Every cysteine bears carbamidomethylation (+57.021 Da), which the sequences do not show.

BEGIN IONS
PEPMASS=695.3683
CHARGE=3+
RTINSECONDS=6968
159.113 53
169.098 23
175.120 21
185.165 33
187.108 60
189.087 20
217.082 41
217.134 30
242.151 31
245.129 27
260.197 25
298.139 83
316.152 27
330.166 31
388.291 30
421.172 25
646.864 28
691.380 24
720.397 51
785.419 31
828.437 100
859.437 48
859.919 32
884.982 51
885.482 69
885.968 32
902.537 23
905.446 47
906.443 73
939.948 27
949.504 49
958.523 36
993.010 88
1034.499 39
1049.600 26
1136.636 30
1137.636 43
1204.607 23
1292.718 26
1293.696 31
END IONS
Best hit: VSELSEFGVSFGKDVDKIK [near certain]
Modified residues: none; Theoretical neutral mass: 2083.0837 Da; Precursor mass error: -0.3 ppm; Bond coverage: 11 of 18; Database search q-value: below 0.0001; Protein match: Uncharacterized protein aq_1850 (aq_1850, O67702); Residues: 182-200
Assigned peaks:
a(2)	159.113
b(2)-18	169.098
b(2)	187.108
internal SE-28	189.087
internal SE	217.082
y(2)	260.197
b(3)-18	298.139
b(3)	316.152
internal SEL	330.166
y(3)	388.291
internal SEFG	421.172
y(12)^2+	646.864
y(13)^2+	720.397
y(15)^2+	828.437
y(16)^2+	884.982
y(16)^2+ iso1	885.482
y(8)	902.537
y(17)^2+	949.504
y(18)^2+	993.010
y(9)	1049.600
y(10)	1136.636
y(12)	1292.718

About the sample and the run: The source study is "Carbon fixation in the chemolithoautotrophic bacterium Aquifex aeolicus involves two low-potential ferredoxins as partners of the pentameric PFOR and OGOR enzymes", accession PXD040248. Material from Aquifex aeolicus was analysed. The sample: strain: VF5; material: cells; medium: SME mineral medium with H2/CO2 and thiosulfate; time: late exponential phase; extract: soluble fraction. The peptides result from digestion with trypsin. Recorded with HCD fragmentation (instrument: Q Exactive).